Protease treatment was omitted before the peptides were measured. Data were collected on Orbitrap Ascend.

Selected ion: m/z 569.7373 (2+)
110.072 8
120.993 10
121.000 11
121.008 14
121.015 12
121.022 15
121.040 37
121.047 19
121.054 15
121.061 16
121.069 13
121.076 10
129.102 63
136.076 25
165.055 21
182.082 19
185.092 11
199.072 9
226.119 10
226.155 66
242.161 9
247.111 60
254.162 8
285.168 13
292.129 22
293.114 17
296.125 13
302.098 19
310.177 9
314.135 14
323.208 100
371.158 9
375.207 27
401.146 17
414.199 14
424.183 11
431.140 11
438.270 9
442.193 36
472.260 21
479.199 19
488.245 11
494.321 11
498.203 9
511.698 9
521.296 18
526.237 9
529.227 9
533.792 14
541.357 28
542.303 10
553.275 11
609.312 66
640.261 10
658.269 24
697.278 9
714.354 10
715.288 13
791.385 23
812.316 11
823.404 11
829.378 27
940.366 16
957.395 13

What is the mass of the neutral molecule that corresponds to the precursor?
The neutral mass is 1137.460 Da, from (m/z − 1.00728) × 2.

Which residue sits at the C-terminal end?
That is tyrosine (Y).

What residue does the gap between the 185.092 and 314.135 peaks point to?
Spacing 129.043 -> glutamate (E), residue mass 129.043.

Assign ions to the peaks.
{"Imm-Y": 136.076, "y(1)+": 182.082, "b(2)+": 185.092, "y(2)-H2O+": 292.129, "y(2)-NH3+": 293.114, "b(3)-H2O+": 296.125, "b(3)+": 314.135, "b(4)+": 371.158, "a(5)+": 414.199, "y(3)+": 424.183, "b(5)+": 442.193, "b(6)+": 529.227, "b(7)-H2O+": 640.261, "b(7)+": 658.269, "y(6)+": 697.278, "b(8)+": 715.288, "b(10)-NH3+": 940.366, "b(10)+": 957.395}

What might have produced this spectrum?
#1 PSEGASEGNQY | very strong

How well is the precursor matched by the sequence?
The computed m/z is 569.7360; the error is therefore +2.3 ppm.

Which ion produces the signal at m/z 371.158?
The ion observed at m/z 371.158 is b(4)+. It represents the first 4 residues (PSEG), charge 1+.

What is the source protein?
Actin filament-associated protein 1-like 2 (AFAP1L2, Q8N4X5), residues 273 to 283.

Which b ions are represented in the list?
b2, b3, b4, b5, b6, b7, b8 and b10.